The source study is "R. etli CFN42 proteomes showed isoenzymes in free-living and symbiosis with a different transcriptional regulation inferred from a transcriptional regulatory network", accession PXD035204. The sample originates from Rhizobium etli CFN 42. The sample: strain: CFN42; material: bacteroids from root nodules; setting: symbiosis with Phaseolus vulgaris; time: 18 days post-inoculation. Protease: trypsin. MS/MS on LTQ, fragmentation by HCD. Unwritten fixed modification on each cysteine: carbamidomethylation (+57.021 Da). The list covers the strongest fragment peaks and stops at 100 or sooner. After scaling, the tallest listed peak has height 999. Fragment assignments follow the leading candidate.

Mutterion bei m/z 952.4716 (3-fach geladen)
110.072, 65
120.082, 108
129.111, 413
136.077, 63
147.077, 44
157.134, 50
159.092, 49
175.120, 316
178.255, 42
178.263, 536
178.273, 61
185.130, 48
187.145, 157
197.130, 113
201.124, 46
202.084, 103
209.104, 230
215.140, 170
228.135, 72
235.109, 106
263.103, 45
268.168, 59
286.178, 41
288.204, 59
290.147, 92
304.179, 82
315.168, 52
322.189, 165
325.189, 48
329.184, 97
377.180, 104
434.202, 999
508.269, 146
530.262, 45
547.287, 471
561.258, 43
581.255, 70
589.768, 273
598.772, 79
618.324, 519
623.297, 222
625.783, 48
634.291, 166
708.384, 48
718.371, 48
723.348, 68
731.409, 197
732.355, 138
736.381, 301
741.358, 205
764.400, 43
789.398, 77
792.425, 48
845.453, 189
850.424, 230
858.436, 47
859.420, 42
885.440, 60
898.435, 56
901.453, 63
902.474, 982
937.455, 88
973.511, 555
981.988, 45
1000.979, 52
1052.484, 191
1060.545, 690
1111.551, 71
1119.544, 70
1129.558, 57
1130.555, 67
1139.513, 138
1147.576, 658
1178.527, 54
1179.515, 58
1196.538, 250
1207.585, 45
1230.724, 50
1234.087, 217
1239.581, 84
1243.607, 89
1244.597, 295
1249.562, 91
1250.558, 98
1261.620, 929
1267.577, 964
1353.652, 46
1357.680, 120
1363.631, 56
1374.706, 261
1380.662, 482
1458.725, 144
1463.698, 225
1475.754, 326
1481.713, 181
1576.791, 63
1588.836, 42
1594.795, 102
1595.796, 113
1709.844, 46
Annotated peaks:
- 110.072: imm(H)
- 157.134: int. AL-CO
- 159.092: imm(W)
- 175.120: y1
- 185.130: int. AL
- 187.145: int. IT-CO
- 197.130: int. IT-H2O
- 202.084: int. NS
- 209.104: b2
- 215.140: int. IT
- 228.135: int. LN
- 268.168: int. AIT-H2O
- 286.178: int. AIT
- 290.147: y2
- 304.179: b3-H2O
- 315.168: int. LNS
- 322.189: b3
- 329.184: int. TLN
- 377.180: y3
- 434.202: y4
- 508.269: b4
- 530.262: y5-NH3
- 547.287: y5
- 561.258: b10-H2O^2
- 589.768: b11-H2O^2
- 598.772: b11^2
- 618.324: y6
- 623.297: b5
- 625.783: b12-NH3^2
- 634.291: b12^2
- 708.384: a6
- 718.371: b6-H2O
- 731.409: y7
- 732.355: b14-H2O^2
- 736.381: b6
- 741.358: b14^2
- 845.453: y8
- 850.424: b7
- 885.440: y9-NH3
- 898.435: b17^2
- 902.474: y9
- 937.455: b8
- 973.511: y10
- 1052.484: b9
- 1060.545: y11
- 1119.544: b22^2
- 1129.558: y12-H2O
- 1130.555: y12-NH3
- 1139.513: b10
- 1147.576: y12
- 1178.527: b11-H2O
- 1179.515: b11-NH3
- 1196.538: b11
- 1239.581: a12
- 1243.607: y13-H2O
- 1244.597: y13-NH3
- 1249.562: b12-H2O
- 1250.558: b12-NH3
- 1261.620: y13
- 1267.577: b12
- 1357.680: y14-NH3
- 1363.631: b13-NH3
- 1374.706: y14
- 1380.662: b13
- 1458.725: y15-NH3
- 1463.698: b14-H2O
- 1475.754: y15
- 1481.713: b14
- 1576.791: b15-H2O
- 1588.836: y16
- 1594.795: b15
- 1595.796: b15 13C
Ranking: {"HALWDLNSDSGAITLNSSAGNLAIGSDR": 0.99}
Modified residues: none
Elemental formula: C120H191N37O44
Monoisotopic mass: 2854.3846 Da
Matched intensity: 85%
Cleavages seen: 26 of 27
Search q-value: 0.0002
Protein: Hypothetical conserved protein (RHE_PA00136, Q2K2M2)
Position in protein: 39-66
Organism: Rhizobium etli
Order not shown by the fragments: H1-A2